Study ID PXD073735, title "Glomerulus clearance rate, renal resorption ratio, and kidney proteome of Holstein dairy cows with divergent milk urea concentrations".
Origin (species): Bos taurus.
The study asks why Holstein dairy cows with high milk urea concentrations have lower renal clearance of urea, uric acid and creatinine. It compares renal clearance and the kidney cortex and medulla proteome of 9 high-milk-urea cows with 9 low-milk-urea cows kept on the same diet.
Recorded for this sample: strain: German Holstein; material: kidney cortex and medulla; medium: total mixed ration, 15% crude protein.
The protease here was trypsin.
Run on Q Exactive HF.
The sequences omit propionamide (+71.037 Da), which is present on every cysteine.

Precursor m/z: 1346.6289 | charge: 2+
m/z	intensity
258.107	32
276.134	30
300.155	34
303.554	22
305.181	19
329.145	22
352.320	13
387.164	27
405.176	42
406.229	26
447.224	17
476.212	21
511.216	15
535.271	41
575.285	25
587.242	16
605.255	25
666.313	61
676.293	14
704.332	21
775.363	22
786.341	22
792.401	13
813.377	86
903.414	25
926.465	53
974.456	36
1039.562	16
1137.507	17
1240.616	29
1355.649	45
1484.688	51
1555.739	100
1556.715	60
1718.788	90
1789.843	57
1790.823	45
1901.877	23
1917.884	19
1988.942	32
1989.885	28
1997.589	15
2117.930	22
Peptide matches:
#1 AVEFQEAQAYAEDNSLLFMETSAK, 99%
Error: +2.2 ppm | Taxon: Bos taurus | Precursor neutral mass: 2691.243 Da | Order not shown by the fragments: A1-E3, N14-S15, S22-K24
Explained peaks:
258.107,internal-QE
276.134,internal-FQ
300.155,b3
305.181,y3
329.145,internal-QEA
387.164,internal-EFQ-H2O
405.176,internal-EFQ
406.229,y4
447.224,b4
476.212,internal-FQEA
535.271,y5
575.285,b5
666.313,y6
704.332,b6
775.363,b7
813.377,y7
903.414,b8
926.465,y8
974.456,b9
1039.562,y9
1137.507,b10
1240.616,y11
1355.649,y12
1484.688,y13
1555.739,y14
1718.788,y15
1789.843,y16
1917.884,y17
1988.942,y18
2117.930,y19